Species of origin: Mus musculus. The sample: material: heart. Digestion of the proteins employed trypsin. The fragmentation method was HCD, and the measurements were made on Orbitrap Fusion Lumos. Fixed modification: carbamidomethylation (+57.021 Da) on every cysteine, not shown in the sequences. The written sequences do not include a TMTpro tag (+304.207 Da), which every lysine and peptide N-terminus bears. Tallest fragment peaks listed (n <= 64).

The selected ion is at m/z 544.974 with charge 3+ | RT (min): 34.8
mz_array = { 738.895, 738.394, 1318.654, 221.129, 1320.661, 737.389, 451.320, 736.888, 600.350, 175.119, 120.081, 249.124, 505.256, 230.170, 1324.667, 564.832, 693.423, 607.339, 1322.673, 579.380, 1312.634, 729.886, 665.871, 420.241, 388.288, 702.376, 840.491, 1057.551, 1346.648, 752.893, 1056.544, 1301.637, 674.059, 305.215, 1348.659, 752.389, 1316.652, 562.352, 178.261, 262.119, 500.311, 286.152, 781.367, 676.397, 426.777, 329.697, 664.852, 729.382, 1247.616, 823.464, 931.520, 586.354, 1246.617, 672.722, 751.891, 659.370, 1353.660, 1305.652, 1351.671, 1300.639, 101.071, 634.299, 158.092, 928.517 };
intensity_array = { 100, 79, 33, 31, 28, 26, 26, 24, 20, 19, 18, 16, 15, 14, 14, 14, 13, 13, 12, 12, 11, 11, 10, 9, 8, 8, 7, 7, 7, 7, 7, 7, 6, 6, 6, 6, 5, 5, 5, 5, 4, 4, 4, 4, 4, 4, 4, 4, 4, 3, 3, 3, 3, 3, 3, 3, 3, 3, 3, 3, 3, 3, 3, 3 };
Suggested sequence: DKFEAMQR
ID confidence: secure, 99%
Modifications: only the fixed ones; Elemental formula: C59[13C]14H119N15[15N]4O20S; Matched intensity: 20%; Protein match: Nexilin (Nexn, A0A0G2JEX1); Organism: Mus musculus; Precursor neutral mass: 1631.900 Da; Residues the ladder does not order: none
Matched peaks: 600.350 b5++ | 175.119 y1+ | 120.081 Imm-F | 505.256 y4+ | 564.832 b4++ | 607.339 y7++ | 665.871 b6++ | 420.241 b1+ | 305.215 whole tag | 500.311 b3++ | 286.152 y2-NH3+ | 781.367 y6+ | 426.777 b2++ | 101.071 Imm-Q | 634.299 y5+ | 158.092 y1-NH3+